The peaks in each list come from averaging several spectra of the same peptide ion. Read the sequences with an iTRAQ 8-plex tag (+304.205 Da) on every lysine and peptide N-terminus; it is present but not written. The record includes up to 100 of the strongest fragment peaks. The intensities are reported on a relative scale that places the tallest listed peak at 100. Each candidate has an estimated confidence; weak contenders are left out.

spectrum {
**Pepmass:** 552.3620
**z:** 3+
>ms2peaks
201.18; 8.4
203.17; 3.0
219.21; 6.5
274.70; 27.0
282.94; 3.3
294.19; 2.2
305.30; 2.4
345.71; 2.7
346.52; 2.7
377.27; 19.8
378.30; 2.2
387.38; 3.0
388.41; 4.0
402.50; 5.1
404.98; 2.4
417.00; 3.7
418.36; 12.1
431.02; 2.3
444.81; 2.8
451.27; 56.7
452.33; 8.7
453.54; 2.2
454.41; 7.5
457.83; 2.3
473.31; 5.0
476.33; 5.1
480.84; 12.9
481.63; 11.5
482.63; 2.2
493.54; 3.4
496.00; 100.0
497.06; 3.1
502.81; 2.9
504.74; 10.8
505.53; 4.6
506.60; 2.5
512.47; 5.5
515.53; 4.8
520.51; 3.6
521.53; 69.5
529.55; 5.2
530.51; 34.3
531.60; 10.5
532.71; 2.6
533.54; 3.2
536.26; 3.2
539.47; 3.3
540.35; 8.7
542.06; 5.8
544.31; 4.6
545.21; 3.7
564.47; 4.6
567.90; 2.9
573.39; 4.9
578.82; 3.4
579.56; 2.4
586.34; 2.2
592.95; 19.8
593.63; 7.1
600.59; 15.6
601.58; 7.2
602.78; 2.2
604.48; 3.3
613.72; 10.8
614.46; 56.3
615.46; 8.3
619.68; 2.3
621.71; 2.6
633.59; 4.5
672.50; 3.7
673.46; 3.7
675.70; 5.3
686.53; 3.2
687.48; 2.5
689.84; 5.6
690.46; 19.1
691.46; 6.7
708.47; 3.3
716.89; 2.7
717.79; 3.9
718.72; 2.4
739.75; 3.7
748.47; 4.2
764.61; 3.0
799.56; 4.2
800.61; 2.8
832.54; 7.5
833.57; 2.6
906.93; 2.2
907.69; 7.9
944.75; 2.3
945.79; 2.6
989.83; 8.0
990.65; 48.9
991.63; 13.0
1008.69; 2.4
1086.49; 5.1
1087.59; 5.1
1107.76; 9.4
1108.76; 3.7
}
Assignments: 274.70 = y2 2+, 418.36 = b1, 451.27 = y1, 452.33 = y1 M+1, 496.00 = b7-H2O 2+, 504.74 = b7 2+, 521.53 = y7 2+, 530.51 = y2-H2O, 531.60 = y2-H2O M+1, 614.46 = b3, 615.46 = b3 M+1, 748.47 = y4, 907.69 = b6, 944.75 = y6, 990.65 = b7-H2O, 991.63 = b7-H2O M+1, 1008.69 = b7, 1107.76 = b8, 1108.76 = b8 M+1
Interpretation: LPVPPVTVPK (0.99)
PTMs: only the fixed ones | Formula: C65[13C]14H135N17[15N]2O18 | Theoretical neutral mass: 1654.0643 Da | Explained intensity: 55% | Bond coverage: 7 of 9 | Stretches of unproven order: P2-V3, P5-V6

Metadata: Sampled organism(s): Arabidopsis thaliana. The spectra were recorded with CID fragmentation. Fragment tolerance: 0.5 m/z.